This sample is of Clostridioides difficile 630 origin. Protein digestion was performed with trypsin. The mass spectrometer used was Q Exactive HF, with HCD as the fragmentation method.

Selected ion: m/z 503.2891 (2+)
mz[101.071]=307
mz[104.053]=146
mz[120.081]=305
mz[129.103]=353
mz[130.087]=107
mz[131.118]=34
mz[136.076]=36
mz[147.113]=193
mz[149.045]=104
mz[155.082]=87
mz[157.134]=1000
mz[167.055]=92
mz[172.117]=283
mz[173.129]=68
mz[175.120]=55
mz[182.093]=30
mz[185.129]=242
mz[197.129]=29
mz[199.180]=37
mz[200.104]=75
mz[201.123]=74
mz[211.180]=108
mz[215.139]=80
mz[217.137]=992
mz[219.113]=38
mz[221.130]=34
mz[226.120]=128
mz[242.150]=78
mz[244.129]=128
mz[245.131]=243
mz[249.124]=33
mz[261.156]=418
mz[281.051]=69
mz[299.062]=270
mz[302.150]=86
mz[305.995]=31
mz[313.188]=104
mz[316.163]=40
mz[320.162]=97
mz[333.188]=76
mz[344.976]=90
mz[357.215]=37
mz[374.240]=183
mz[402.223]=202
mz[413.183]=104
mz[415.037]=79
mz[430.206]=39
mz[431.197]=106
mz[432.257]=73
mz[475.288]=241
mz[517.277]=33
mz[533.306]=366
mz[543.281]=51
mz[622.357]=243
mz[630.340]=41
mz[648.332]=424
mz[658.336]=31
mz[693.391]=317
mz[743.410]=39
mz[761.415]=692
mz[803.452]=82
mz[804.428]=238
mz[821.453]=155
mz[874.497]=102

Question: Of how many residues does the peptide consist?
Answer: Residue count: 9.

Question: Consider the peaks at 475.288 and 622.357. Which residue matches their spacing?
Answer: A residue mass of 147.068, that of phenylalanine (F), matches the observed gap of 147.069.

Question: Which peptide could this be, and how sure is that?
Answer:
1. ALQAFTLNK (0.99)

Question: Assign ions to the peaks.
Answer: 157.134 -> a2, 261.156 -> y2, 129.103 -> y1-H2O, 693.391 -> y6, 101.071 -> immonium Q, 120.081 -> immonium F, 622.357 -> y5, 185.129 -> b2, 475.288 -> y4, 804.428 -> y7-NH3, 402.223 -> y7-H2O++, 147.113 -> y1, 374.240 -> y3, 821.453 -> y7, 244.129 -> y2-NH3, 130.087 -> y1-NH3, 313.188 -> b3, 320.162 -> int AFT, 302.150 -> int AFT-H2O, 357.215 -> y3-NH3